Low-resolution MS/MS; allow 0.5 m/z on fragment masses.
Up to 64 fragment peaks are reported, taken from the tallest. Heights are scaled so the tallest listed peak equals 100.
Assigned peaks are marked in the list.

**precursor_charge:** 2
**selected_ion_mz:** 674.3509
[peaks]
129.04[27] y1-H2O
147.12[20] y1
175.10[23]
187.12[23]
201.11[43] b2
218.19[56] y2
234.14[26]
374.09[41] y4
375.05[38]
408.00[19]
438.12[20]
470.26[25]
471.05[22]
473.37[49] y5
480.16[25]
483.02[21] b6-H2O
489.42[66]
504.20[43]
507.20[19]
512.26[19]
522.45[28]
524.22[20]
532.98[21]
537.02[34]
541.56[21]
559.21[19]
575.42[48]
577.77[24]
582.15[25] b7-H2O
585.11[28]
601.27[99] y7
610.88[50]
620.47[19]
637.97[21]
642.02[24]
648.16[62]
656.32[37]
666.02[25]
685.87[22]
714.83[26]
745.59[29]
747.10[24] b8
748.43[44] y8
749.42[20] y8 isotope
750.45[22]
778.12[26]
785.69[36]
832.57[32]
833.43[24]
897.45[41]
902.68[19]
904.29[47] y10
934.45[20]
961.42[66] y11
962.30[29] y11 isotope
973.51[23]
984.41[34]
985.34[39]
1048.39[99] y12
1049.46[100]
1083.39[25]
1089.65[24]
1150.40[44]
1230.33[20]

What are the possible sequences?
  EAVSGGVM(ox)GAVGVAK - 0.99

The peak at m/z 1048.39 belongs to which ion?
m/z 1048.39 is due to y12, that is, the last 12 residues (SGGVMGAVGVAK), charge 1+.

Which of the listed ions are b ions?
b2 and b8.